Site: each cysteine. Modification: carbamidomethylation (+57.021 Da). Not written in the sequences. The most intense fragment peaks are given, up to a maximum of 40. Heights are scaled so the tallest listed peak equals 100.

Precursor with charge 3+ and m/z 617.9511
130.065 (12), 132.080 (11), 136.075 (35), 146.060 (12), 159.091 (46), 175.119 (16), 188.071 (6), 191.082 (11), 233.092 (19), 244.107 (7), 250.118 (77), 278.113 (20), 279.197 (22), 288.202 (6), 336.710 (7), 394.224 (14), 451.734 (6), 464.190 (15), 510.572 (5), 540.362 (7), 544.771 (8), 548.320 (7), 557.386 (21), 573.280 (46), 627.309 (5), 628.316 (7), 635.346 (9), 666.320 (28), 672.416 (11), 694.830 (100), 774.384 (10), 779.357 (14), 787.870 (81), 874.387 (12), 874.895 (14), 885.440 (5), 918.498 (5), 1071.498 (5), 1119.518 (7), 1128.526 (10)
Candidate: NYWGWGGEDDDLRLR - secure, 99%
Modifications: none; Molecular formula: C82H114N24O26; Monoisotopic mass: 1850.8336 Da; Explained intensity: 80%; Bonds covered: 11 of 14; Protein match: Beta-1,4-galactosyltransferase 4 (B4GALT4, O60513); Location: 252-266; Protein's organism: Homo sapiens; Observed mass: 1850.831 Da; Residues whose order the peaks leave open: N1-Y2, G7-E8, L12-R13
Ion assignments: 694.830: y12++ | 787.870: y13++ | 250.118: a2+ | 573.280: y10++ | 159.091: imm W | 136.075: imm Y | 666.320: y11++ | 279.197: y4++ | 557.386: y4+ | 278.113: b2+ | 175.119: y1+ | 464.190: b3+ | 779.357: y13-NH3++ | 394.224: y6++ | 672.416: y5+ | 1128.526: y10-NH3+ | 544.771: y9++ | 336.710: y5++ | 244.107: internal WG | 540.362: y4-NH3+ | 288.202: y2+ | 451.734: y7++ | 885.440: y7-NH3+ | 1071.498: y9-NH3+

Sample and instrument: The sample derives from Homo sapiens. Fragmentation type: HCD.